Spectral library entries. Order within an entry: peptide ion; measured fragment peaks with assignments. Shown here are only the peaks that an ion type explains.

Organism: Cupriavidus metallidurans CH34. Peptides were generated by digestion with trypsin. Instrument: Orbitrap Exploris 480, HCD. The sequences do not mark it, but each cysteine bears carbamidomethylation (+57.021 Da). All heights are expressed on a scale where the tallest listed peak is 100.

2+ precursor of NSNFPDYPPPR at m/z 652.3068
136.076/5.0 = imm Y
174.087/10.4 = a(2)
175.119/7.5 = y(1)
184.072/3.9 = b(2)-H2O
185.056/6.5 = b(2)-NH3
185.091/1.5 = int PD-CO
202.082/61.5 = b(2)
213.087/10.3 = int PD
234.123/10.6 = int NF-CO
255.145/1.6 = y(2)-NH3
262.118/3.5 = int NF
272.171/5.1 = y(2)
288.129/2.6 = a(3)
298.113/8.4 = b(3)-H2O
299.097/7.9 = b(3)-NH3
316.125/24.1 = b(3)
331.140/2.1 = int SNF-H2O
349.153/2.8 = int SNF
352.198/6.0 = y(3)-NH3
360.155/1.4 = int FPD
369.224/16.7 = y(3)
376.150/5.5 = int PDY
421.212/7.1 = y(7)^2
435.199/3.2 = a(4)
446.163/3.3 = b(4)-NH3
449.250/11.4 = y(4)-NH3
463.194/10.4 = b(4)
466.277/59.4 = y(4)
473.201/2.7 = int PDYP
494.749/1.7 = y(8)^2
612.312/2.1 = y(5)-NH3
629.340/61.2 = y(5)
727.340/1.5 = y(6)-NH3
744.366/11.0 = y(6)
824.401/2.8 = y(7)-NH3
841.419/100.0 = y(7)
988.486/16.1 = y(8)
1085.506/1.8 = y(9)-NH3
1102.532/9.4 = y(9)
Assignment confidence: 0.99

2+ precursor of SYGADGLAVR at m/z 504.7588
129.066/1.9 = int GA
136.076/21.8 = imm Y
143.118/1.3 = int GL-CO
158.092/1.7 = y(1)-NH3
159.076/1.9 = int AD-CO
171.112/2.5 = int GL
175.119/12.3 = y(1)
187.071/3.4 = int AD
193.098/1.1 = int YG-CO
221.091/3.1 = int YG
223.107/100.0 = a(2)
242.149/1.1 = int GLA
244.092/1.1 = int GAD
251.102/11.7 = b(2)
257.158/1.8 = y(2)-NH3
274.188/1.6 = y(2)
286.141/1.6 = int DGL
308.124/10.6 = b(3)
328.198/2.1 = y(3)-NH3
345.224/3.9 = y(3)
357.178/1.6 = int ADGL
458.309/1.9 = y(4)
515.329/27.2 = y(5)
630.356/14.9 = y(6)
701.392/8.9 = y(7)
740.404/1.4 = y(8)-H2O
758.415/67.4 = y(8)
Assignment confidence: 0.99